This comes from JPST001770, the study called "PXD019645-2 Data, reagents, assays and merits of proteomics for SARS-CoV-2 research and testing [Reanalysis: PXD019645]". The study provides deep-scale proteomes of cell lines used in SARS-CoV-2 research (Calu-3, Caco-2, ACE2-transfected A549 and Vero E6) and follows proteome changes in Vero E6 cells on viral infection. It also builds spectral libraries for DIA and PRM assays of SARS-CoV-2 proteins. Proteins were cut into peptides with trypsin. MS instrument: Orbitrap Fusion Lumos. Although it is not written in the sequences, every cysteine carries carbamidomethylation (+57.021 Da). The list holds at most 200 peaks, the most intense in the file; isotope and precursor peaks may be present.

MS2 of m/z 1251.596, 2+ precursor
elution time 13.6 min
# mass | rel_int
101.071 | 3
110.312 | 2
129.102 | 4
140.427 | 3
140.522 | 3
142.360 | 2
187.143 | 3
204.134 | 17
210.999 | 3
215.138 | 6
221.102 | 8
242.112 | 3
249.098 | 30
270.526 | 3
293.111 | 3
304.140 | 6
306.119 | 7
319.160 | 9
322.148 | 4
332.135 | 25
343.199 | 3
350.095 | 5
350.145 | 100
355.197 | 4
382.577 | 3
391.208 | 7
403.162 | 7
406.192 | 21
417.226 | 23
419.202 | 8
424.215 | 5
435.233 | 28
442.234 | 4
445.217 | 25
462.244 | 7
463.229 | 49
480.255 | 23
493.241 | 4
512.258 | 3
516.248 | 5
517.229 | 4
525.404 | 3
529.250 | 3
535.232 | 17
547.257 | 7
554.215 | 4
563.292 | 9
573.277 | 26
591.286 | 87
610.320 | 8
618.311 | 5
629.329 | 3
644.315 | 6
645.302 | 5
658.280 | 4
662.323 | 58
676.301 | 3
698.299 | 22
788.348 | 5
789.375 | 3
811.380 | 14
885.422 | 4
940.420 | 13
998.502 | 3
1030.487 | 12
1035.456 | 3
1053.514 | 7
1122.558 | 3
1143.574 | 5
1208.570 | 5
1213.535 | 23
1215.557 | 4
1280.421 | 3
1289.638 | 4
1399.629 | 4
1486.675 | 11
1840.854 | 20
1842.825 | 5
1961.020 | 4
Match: (-17.03)-QHTLQAPGSISSVCLELYESDGK, confident
PTMs: cyclisation to pyroglutamate on the N-terminus | Elemental formula: C107H168N28O39S | Calculated mass: 2501.1744 Da | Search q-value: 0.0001 | Measured neutral mass: 2501.177 Da
Fragment ions: [(204.134, "y2+"), (319.160, "y3+"), (406.192, "y4+"), (535.232, "y5+"), (698.299, "y6+"), (811.380, "y7+"), (940.420, "y8+"), (1053.514, "y9+"), (1213.535, "y10+"), (1399.629, "y12+"), (1486.675, "y13+"), (1840.854, "y17+"), (249.098, "b2+"), (350.145, "b3+"), (463.229, "b4+"), (591.286, "b5+"), (662.323, "b6+"), (1289.638, "b13+"), (129.102, "y1-H2O+"), (517.229, "y5-H2O+"), (332.135, "b3-H2O+"), (445.217, "b4-H2O+"), (573.277, "b5-H2O+"), (644.315, "b6-H2O+"), (645.302, "b6-NH3+"), (885.422, "b9-H2O+"), (998.502, "b10-H2O+"), (221.102, "a2+"), (322.148, "a3+"), (435.233, "a4+"), (563.292, "a5+"), (187.143, "int(TL-CO)"), (215.138, "int(TL)"), (242.112, "int(PGS)"), (293.111, "int(YE)"), (343.199, "int(TLQ)"), (355.197, "int(PGSI)"), (403.162, "int(CLE)"), (480.255, "int(HTLQ)"), (516.248, "int(CLEL)"), (101.071, "imm(Q)")]